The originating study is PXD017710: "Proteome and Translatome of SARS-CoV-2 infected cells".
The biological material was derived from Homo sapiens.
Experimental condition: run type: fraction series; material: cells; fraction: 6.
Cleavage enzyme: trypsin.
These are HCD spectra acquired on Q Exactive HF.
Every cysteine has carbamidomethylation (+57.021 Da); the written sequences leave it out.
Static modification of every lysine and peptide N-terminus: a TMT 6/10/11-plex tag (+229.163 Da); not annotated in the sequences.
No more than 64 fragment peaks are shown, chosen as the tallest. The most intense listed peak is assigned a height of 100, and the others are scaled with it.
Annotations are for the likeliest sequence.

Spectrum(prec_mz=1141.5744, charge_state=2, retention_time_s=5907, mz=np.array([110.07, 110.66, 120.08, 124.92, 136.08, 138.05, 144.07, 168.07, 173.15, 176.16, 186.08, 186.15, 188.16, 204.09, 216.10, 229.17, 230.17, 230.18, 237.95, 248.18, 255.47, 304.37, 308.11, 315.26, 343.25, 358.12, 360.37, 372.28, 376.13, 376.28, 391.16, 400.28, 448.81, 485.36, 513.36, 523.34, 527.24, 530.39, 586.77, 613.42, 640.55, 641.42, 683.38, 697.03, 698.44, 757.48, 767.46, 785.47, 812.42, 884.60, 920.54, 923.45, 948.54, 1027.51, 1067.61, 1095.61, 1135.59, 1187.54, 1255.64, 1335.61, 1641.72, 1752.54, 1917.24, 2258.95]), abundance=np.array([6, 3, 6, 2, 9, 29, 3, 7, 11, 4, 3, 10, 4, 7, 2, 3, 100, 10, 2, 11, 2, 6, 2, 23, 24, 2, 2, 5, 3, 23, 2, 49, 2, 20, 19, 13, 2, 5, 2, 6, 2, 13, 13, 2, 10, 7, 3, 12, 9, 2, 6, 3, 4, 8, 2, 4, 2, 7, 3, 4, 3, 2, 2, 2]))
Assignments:
- 376.28: y1
- 523.34: y2
- 683.38: y3
- 812.42: y4
- 1027.51: y6
- 1187.54: y7
- 1641.72: y11
- 343.25: b1
- 400.28: b2
- 513.36: b3
- 641.42: b4
- 698.44: b5
- 785.47: b6
- 948.54: b7
- 1095.61: b8
- 1255.64: b9
- 923.45: y5-NH3
- 767.46: b6-H2O
- 315.26: a1
- 372.28: a2
- 485.36: a3
- 613.42: a4
- 757.48: a6
- 920.54: a7
- 1067.61: a8
- 216.10: internal SQ
- 308.11: internal FC
- 358.12: internal CSQ-H2O
- 376.13: internal CSQ
- 120.08: imm F
- 136.08: imm Y
- 230.17: whole tag
First choice: LGIQGSYFCSQECFK (99%)
Modified residues: only the fixed ones
Calculated monoisotopic mass: 2281.1277 Da
Mass error: +2.9 ppm
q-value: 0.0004
From protein: Methionine aminopeptidase 1 (METAP1, P53582)